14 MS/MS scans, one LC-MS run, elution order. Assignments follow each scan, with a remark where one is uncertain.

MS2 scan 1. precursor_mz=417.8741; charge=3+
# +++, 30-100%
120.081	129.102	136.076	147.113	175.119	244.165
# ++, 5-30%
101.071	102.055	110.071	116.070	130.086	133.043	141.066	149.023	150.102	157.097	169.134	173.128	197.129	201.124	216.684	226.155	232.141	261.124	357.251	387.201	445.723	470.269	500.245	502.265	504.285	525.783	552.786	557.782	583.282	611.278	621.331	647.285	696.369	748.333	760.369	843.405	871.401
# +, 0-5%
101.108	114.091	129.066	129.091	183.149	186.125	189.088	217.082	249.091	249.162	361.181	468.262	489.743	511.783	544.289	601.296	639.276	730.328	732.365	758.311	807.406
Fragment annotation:
147.113,y1
244.165,y2
357.251,y3
504.285,y4
445.723,y7^2
502.265,y8^2
552.786,y9^2
249.091,b2
748.333,b6
129.102,y1-18
130.086,y1-17
226.155,y2-18
601.296,y5-18
470.269,y8-64^2
500.245,internal LRDD
101.108,Imm-K
Putative peptide: M(+15.99)TLRDDM(+15.99)IPK 0.99
Chemical formula: C51H90N14O18S2 | Precursor mass error: +0.5 ppm | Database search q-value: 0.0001 | From protein: Bactericidal permeability-increasing protein (BPI, P17213)

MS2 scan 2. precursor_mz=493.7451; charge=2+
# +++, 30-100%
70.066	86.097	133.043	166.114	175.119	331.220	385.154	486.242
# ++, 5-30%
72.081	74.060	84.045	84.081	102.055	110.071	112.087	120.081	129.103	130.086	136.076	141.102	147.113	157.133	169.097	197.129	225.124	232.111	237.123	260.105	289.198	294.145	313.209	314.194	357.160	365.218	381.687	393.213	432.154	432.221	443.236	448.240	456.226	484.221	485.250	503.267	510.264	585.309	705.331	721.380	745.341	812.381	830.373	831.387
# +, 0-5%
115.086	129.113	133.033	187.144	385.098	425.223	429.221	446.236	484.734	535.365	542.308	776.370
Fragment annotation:
175.119,y1
331.220,y2
503.267,y4
381.687,y6^2
225.124,b2
385.154,b3
484.221,b4
812.381,b7
313.209,y2-18
314.194,y2-17
429.221,y3-17
485.250,y4-18
486.242,y4-17
585.309,y5-17
745.341,y6-17
84.045,a1
197.129,a2
357.160,a3
456.226,a4
484.734,precursor-18^2
232.111,internal C(+57.02)V-28
260.105,internal C(+57.02)V
432.154,internal C(+57.02)VGD
72.081,Imm-V
86.097,Imm-L/I
112.087,Imm-R-17
129.113,Imm-R
133.043,Imm-C(cam)
Putative peptide: (-17.03)-QIC(+57.02)VGDRR 0.99
Chemical formula: C39H67N15O13S | Precursor mass error: -0.7 ppm | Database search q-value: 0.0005 | From protein: Cathepsin G (CTSG, P08311)

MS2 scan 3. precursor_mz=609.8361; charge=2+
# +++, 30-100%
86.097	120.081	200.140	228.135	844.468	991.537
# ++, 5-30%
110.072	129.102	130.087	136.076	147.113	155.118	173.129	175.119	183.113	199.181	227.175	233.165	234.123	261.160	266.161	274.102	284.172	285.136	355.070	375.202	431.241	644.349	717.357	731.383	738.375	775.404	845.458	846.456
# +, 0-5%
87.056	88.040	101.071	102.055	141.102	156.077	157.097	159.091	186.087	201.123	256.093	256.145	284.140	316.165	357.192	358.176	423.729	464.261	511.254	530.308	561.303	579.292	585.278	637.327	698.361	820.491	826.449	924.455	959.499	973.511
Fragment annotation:
147.113,y1
284.172,y2
431.241,y3
530.308,y4
644.349,y5
731.383,y6
844.468,y7
991.537,y8
228.135,b2
375.202,b3
129.102,y1-18
130.087,y1-17
266.161,y2-18
357.192,b3-18
358.176,b3-17
87.056,a1
200.140,a2
173.129,internal LS-28
183.113,internal LS-18
201.123,internal LS
233.165,internal LF-28
261.160,internal LF
285.136,internal FH
86.097,Imm-L/I
110.072,Imm-H
120.081,Imm-F
Putative peptide: NLFLSNVFHK 0.99
Chemical formula: C58H87N15O14 | Precursor mass error: +1.6 ppm | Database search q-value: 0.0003 | From protein: Serpin B10 (SERPINB10, P48595)

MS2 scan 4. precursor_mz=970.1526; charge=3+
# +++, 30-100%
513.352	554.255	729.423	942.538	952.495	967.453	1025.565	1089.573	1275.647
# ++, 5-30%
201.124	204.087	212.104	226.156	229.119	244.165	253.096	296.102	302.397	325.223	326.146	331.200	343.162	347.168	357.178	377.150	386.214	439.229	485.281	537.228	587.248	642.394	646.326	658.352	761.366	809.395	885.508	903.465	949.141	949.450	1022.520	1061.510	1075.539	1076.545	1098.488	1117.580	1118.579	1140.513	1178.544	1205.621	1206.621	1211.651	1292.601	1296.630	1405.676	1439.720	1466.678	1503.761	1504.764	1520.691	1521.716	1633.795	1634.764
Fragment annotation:
513.352,y4
642.394,y5
729.423,y6
885.508,y8
942.538,y9
1089.573,y10
1275.647,y11
1503.761,y13
646.326,b5
809.395,b6
967.453,b8
1178.544,b10
1292.601,b11
1405.676,b12
1520.691,b13
1633.795,b14
1211.651,y11-64
325.223,b3-64
949.450,b8-18
326.146,internal PNN
343.162,internal NID
439.229,internal PNNI
554.255,internal PNNID
1504.764,y13 13C
Putative peptide: KLM(+15.99)EQYGTPNNIDIWM(+15.99)GGVSEPLKR 0.99
Chemical formula: C127H202N34O40S2 | Precursor mass error: +3.5 ppm | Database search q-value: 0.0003 | From protein: Myeloperoxidase (MPO, P05164)

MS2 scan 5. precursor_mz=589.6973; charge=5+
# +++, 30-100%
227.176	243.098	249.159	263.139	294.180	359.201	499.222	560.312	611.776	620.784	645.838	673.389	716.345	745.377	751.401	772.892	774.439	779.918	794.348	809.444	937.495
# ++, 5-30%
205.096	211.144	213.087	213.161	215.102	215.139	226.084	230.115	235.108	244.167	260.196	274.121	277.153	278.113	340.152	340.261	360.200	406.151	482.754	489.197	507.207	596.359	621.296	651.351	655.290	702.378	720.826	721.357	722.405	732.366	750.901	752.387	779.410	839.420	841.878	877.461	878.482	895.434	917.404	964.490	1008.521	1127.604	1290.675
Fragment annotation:
294.180,y2
722.405,y6
1127.604,y9
1290.675,y10
645.838,y10^2
702.378,y11^2
750.901,y12^2
779.410,y13^2
721.357,b7
499.222,b9^2
620.784,b12^2
277.153,y2-17
611.776,b12-18^2
751.401,y12^2 13C
779.918,y13^2 13C
Putative peptide: KPDVSHGEM(+15.99)VSGFGPIYNYKDTIVFK 0.90
Chemical formula: C135H202N32O40S | Precursor mass error: +0.8 ppm | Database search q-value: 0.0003 | From protein: C4b-binding protein alpha chain (C4BPA, P04003)

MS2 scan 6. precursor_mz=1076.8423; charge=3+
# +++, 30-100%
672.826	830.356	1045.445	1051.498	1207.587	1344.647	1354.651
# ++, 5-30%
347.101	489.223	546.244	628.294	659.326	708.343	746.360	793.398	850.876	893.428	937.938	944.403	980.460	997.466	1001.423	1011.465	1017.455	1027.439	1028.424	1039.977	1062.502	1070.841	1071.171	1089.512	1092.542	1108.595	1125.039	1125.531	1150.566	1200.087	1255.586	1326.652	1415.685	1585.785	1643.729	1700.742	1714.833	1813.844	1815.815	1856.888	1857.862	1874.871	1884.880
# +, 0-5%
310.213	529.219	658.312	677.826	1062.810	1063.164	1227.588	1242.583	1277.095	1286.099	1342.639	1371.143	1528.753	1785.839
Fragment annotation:
489.223,y4
546.244,y5
659.326,y6
746.360,y7
893.428,y8
980.460,y9
1051.498,y10
1150.566,y11
1207.587,y12
1344.647,y13
672.826,y13^2
1415.685,y14
708.343,y14^2
1528.753,y15
1585.785,y16
793.398,y16^2
1714.833,y17
1874.871,y18
937.938,y18^2
1092.542,y21^2
1200.087,y24^2
1286.099,y26^2
658.312,b6
830.356,b8
944.403,b10
1045.445,b11
1255.586,b13
628.294,b13^2
1354.651,b14
677.826,b14^2
1643.729,b16
1700.742,b17
850.876,b17^2
1813.844,b18
1884.880,b19
1011.465,b20^2
1039.977,b21^2
1089.512,b22^2
1125.039,b23^2
529.219,y5-17
1027.439,b11-18
1028.424,b11-17
1277.095,b26-17^2
1017.455,a11
1227.588,a13
1326.652,a14
1785.839,a18
1070.841,precursor-18^3
1071.171,precursor-17^3
310.213,internal PLV
347.101,internal C(+57.02)EG
1125.531,b23^2 13C
Putative peptide: RGGIC(+57.02)NGDGGTPLVC(+57.02)EGLAHGVASFSLGPC(+57.02)GR 0.99
Chemical formula: C133H214N44O44S3 | Precursor mass error: +0.9 ppm | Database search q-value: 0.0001 | From protein: Azurocidin (AZU1, P20160)

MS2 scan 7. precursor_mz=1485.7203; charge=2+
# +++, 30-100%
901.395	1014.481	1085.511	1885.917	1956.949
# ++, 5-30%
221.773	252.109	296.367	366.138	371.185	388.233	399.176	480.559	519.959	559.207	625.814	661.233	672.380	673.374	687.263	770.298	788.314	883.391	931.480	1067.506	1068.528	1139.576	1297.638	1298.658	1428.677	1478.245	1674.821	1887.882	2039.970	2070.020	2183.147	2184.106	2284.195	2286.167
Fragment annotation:
388.233,y3
672.380,y6
931.480,y8
1068.528,y9
1139.576,y10
1297.638,y12
1428.677,y13
1674.821,y15
1885.917,y17
1956.949,y18
2070.020,y19
2183.147,y20
2284.195,y21
252.109,b3
399.176,b4
559.207,b5
687.263,b7
788.314,b8
901.395,b9
1014.481,b10
1085.511,b11
2039.970,b20
770.298,b8-18
883.391,b9-18
1067.506,b11-18
Putative peptide: GGHFC(+57.02)GATLIAPNFVMSAAHC(+57.02)VANVNVR 0.99
Chemical formula: C128H200N40O36S3 | Precursor mass error: +1.7 ppm | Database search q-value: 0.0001 | From protein: Neutrophil elastase (ELANE, P08246)

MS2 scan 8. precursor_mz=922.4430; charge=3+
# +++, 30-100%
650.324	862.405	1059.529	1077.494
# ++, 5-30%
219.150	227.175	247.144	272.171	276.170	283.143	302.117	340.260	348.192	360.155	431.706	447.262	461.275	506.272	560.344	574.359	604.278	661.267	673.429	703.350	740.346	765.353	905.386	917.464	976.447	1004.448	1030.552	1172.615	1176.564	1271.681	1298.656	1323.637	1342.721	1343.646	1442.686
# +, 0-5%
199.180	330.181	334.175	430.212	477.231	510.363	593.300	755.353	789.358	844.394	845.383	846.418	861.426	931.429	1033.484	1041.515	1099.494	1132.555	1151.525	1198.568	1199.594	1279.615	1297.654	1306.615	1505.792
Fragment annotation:
506.272,y4
650.324,y6
765.353,y7
862.405,y8
431.706,y8^2
976.447,y9
1077.494,y10
1176.564,y11
1323.637,y12
740.346,b6
1099.494,b9
1442.686,b12
844.394,y8-18
845.383,y8-17
1306.615,y12-17
1279.615,b11-64
283.143,a2
219.150,internal VF-28
247.144,internal VF
276.170,internal FK
302.117,internal PGM(+15.99)
330.181,internal FVT-18
348.192,internal FVT
360.155,internal PFD
430.212,internal KPGM(+15.99)
447.262,internal VFVT
604.278,internal PFDLM
661.267,internal PGM(+15.99)PFD
703.350,internal PFDLMV
Putative peptide: YFKPGM(+15.99)PFDLMVFVTNPDGSPAYR 0.90
Chemical formula: C129H185N29O35S2 | Precursor mass error: +1.5 ppm | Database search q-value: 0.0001 | From protein: Complement C3 (C3, P01024)
Looks chimeric with: LLIYAVLPTGDVIGDSAK (2+), giving b2 227.175, b3 340.260, y5 477.231, b5 574.359, b6 673.429, y9 861.426, y11 1059.529, y12 1172.615, y13 1271.681, y14 1342.721, y15 1505.792

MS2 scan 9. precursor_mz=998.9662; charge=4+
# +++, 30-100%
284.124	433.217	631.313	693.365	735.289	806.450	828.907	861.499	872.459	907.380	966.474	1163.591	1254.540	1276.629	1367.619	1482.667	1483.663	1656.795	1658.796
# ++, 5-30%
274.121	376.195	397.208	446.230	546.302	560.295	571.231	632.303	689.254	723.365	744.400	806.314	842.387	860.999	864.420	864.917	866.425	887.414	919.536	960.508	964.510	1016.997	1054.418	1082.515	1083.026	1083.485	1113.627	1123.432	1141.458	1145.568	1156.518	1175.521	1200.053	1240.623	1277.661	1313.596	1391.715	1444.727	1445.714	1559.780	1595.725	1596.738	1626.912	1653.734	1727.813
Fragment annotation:
446.230,y4
631.313,y6
744.400,y7
872.459,y8
1113.627,y10
1444.727,y13
1559.780,y14
1656.795,y15
828.907,y15^2
1727.813,y16
864.420,y16^2
966.474,y18^2
1016.997,y19^2
1082.515,y20^2
1313.596,y24^2
735.289,b6
907.380,b8
1054.418,b9
1141.458,b10
571.231,b10^2
1254.540,b11
1367.619,b12
1482.667,b13
1595.725,b14
1123.432,b10-18
284.124,internal APD
864.917,y16^2 13C
1083.026,y20^2 13C
1483.663,b13 13C
1596.738,b14 13C
Putative peptide: YRGDQDATM(+15.99)SILDISM(+15.99)MTGFAPDTDDLKQLANGVDR 0.85; alternatively YRGDQDATM(+15.99)SILDISMM(+15.99)TGFAPDTDDLKQLANGVDR 0.15
Chemical formula: C166H266N46O62S3 | Precursor mass error: +3.0 ppm | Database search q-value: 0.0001 | From protein: Complement C3 (C3, P01024)

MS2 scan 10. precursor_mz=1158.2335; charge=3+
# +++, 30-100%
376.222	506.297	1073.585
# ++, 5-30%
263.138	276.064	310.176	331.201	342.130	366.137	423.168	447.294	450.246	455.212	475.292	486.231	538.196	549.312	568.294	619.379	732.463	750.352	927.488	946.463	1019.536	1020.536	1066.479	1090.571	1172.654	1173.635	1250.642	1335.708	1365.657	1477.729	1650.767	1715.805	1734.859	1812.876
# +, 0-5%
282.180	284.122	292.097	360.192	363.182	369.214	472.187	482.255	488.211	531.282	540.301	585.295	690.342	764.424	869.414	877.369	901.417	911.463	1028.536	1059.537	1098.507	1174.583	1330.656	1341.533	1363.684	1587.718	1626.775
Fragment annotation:
310.176,y2
506.297,y4
619.379,y5
732.463,y6
1073.585,y9
1172.654,y10
1335.708,y11
1812.876,y16
376.222,b3
475.292,b4
750.352,b6
946.463,b8
1059.537,b9
869.414,y15-18^2
447.294,a4
263.138,internal VY
276.064,internal C(+57.02)D
292.097,internal GSM(+15.99)
342.130,internal PED
360.192,internal YVP
423.168,internal YVC(+57.02)
455.212,internal PEDL
472.187,internal VC(+57.02)DP
538.196,internal YVC(+57.02)D
568.294,internal PEDLL
Putative peptide: LVYVC(+57.02)DPVLGDKWDGEGSM(+15.99)YVPEDLLPVYK 0.90
Chemical formula: C159H238N34O49S2 | Precursor mass error: +4.8 ppm | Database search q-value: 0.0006 | From protein: Pyridoxal kinase (PDXK, O00764)
Looks chimeric with: ALPVFC(+57.02)DM(+15.99)DTEGGGWLVFQR (2+), giving b3 282.180, y3 450.246, y4 549.312, y9 1019.536

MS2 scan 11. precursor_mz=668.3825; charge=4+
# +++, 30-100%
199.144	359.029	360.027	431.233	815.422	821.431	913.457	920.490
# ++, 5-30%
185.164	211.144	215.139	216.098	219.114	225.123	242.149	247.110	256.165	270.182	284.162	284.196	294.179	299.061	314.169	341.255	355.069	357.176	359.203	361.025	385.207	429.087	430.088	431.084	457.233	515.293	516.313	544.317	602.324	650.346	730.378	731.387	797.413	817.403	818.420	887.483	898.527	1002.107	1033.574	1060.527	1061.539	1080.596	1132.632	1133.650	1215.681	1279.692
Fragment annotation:
294.179,y2
431.233,y3
544.317,y4
821.431,y6
920.490,y7
1033.574,y8
1132.632,y9
1279.692,y10
730.378,y18^3
199.144,b2
256.165,b3
1215.681,y10-64
270.182,internal VGL
284.196,internal GLI
357.176,internal IQD
Putative peptide: VVGLIQDLKPNTIM(+15.99)VLVNYIHFK 0.90
Chemical formula: C125H204N30O32S | Precursor mass error: +1.1 ppm | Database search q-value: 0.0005 | From protein: Thyroxine-binding globulin (SERPINA7, P05543)

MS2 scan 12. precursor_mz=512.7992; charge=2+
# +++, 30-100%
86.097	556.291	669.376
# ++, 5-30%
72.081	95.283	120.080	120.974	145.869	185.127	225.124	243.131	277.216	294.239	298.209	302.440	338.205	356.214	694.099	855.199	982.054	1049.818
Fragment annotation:
669.376,y5
243.131,b2
356.214,b3
225.124,b2-18
338.205,b3-18
86.097,Imm-L/I
Putative peptide: LELTQHKR 0.75

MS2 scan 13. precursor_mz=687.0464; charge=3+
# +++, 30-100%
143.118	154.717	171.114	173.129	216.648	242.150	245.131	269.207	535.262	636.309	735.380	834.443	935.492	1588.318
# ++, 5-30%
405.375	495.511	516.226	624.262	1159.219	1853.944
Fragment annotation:
535.262,y4
636.309,y5
735.380,y6
834.443,y7
935.492,y8
171.114,b2
242.150,b3
143.118,a2
Putative peptide: GIASVLQELNVTVVTSLC(+57.02)R 0.90
Chemical formula: C88H155N25O29S | Precursor mass error: +1.5 ppm | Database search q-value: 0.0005 | From protein: Neutrophil elastase (ELANE, P08246)

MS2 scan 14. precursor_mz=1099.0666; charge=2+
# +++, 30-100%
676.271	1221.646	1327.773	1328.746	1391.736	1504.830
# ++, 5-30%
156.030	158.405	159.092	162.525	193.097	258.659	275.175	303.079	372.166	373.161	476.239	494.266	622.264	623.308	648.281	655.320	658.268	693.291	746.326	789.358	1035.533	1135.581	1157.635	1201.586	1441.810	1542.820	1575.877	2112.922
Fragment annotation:
494.266,y4
623.308,y5
1035.533,y9
1221.646,y11
1391.736,y13
1504.830,y14
1575.877,y15
622.264,b5
693.291,b6
676.271,b6-17
789.358,b7-17
193.097,a2
372.166,internal NWA
159.092,Imm-W
Putative peptide: GYTNWAIGLSVADLIESM(+15.99)LK 0.90
Chemical formula: C99H157N23O31S | Precursor mass error: +2.3 ppm | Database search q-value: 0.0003 | From protein: L-lactate dehydrogenase B chain (LDHB, P07195)

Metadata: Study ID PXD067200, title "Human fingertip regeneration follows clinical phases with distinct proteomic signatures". organism=Homo sapiens. Experimental condition: material: wound fluid; clinical group: fingertip amputation wound; treatment: silicone finger cap. The protease here was trypsin. Measured on Q Exactive HF.